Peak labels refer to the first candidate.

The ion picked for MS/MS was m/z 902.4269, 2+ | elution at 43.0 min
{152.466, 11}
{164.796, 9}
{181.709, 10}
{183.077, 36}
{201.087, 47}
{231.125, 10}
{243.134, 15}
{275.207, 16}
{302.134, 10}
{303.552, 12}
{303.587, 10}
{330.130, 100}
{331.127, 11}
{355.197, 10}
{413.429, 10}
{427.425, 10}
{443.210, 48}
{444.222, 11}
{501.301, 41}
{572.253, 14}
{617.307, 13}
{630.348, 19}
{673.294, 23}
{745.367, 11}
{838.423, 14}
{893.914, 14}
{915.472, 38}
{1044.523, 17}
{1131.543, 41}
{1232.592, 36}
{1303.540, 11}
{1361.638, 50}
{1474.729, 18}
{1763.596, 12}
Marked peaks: y2 = 275.207, y4 = 501.301, y5 = 630.348, y6 = 745.367, y8 = 915.472, y9 = 1044.523, y10 = 1131.543, y11 = 1232.592, y12 = 1361.638, y13 = 1474.729, b2 = 201.087, b3 = 330.130, b4 = 443.210, b5 = 572.253, b6 = 673.294, b12 = 1303.540, b2-H2O = 183.077, a3 = 302.134, precursor-NH3²⁺ = 893.914, internal-EL = 243.134, internal-PEK = 355.197
What it could be:
* [Acetyl]-SAELETSEGLDEPEKK (very high)
Modifications: acetylation on the N-terminus
Theoretical neutral mass: 1802.8422 Da
Share of listed intensity explained: 81%
Protein match: heme oxygenase (biliverdin-producing) (HMOX2, F1MTY9)
Location: 22-37
Protein's organism: Bos taurus
Stretches of unproven order: S1-A2, G9-L10, P13-E14

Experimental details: Biological source: Bos taurus. Recorded for this sample: strain: German Holstein; material: kidney cortex and medulla; medium: total mixed ration, 15% crude protein. The proteins had been digested by trypsin. Instrument | Q Exactive HF.